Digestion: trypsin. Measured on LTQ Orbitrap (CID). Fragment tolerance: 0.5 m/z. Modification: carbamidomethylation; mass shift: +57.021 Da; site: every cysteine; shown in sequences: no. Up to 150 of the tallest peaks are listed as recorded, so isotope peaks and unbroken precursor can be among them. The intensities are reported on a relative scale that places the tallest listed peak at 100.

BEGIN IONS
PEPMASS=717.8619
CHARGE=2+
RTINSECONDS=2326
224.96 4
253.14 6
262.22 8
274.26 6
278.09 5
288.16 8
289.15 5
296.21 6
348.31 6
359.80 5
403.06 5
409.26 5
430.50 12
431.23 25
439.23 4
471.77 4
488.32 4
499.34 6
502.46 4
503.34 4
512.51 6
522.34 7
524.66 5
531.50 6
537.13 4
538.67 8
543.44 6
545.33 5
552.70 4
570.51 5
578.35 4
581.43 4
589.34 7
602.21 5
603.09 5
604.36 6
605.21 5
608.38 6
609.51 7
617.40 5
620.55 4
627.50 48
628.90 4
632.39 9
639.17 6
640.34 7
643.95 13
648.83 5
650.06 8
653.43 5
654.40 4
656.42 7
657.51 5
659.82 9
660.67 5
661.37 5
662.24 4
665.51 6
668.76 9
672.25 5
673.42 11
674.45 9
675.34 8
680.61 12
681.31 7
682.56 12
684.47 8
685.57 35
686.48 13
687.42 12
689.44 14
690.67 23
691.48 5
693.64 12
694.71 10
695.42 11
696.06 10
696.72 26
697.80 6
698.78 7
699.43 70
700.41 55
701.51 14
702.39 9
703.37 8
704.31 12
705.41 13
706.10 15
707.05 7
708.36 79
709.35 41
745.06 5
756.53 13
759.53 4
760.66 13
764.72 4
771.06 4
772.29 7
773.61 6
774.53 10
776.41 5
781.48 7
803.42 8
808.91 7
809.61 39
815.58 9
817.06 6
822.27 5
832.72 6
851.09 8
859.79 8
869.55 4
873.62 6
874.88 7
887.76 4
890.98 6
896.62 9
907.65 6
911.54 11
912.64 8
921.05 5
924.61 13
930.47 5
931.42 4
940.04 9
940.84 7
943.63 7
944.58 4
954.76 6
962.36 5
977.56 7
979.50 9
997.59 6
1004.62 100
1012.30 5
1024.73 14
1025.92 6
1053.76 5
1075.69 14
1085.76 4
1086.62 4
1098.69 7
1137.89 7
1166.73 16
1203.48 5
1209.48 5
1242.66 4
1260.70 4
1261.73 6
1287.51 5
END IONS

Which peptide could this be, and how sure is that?
ACGAAPFGATGTVVR - 99%

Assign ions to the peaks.
1004.62  y10
708.36  precursor-H2O^2
431.23  b5
1075.69  y11
760.66  y8
682.56  y14^2
632.39  y6
803.42  b9
274.26  y2
907.65  y9
531.50  y5
1242.66  b14-H2O
1260.70  b14

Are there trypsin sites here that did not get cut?
Zero missed sites.

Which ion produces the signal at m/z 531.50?
What appears at m/z 531.50 is y5, namely the last 5 residues (GTVVR), charge 1+.